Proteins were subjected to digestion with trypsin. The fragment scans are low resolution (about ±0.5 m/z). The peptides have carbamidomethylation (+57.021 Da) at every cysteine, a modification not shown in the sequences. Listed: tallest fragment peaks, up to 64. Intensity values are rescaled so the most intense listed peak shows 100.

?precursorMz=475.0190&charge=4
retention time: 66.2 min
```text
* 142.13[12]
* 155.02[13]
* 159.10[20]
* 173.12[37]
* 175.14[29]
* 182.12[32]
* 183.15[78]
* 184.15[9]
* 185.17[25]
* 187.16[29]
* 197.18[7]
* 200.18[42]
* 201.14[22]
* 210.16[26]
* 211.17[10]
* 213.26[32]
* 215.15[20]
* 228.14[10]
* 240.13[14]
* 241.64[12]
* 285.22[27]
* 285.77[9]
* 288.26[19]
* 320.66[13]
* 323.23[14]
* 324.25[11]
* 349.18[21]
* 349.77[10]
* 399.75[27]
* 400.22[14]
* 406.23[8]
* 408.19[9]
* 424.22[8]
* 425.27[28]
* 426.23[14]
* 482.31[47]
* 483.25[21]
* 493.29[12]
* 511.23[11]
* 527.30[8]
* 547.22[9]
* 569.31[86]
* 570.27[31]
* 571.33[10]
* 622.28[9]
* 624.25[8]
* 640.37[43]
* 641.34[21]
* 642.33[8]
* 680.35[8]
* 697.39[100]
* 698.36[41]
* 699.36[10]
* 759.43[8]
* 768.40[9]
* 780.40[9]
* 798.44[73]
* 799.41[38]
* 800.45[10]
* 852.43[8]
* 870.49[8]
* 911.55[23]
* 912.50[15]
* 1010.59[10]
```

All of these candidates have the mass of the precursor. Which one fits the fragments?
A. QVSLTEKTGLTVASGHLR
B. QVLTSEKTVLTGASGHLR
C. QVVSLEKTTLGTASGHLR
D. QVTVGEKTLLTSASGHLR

B

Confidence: very strong, 99%
Fragment assignments:
175.14 y1
200.18 a2
210.16 b2-H2O
213.26 y3²⁺
228.14 b2
241.64 y4²⁺
285.22 y5²⁺
288.26 y2
323.23 b3-H2O
349.18 y7²⁺
399.75 y8²⁺
424.22 b4-H2O
425.27 y3
482.31 y4
569.31 y5
570.27 y5 iso1
640.37 y6
680.35 y7-NH3
697.39 y7
698.36 y7 iso1
768.40 b7-H2O
780.40 y8-H2O
798.44 y8
799.41 y8 iso1
870.49 b8-NH3
911.55 y9
912.50 y9 iso1
1010.59 y10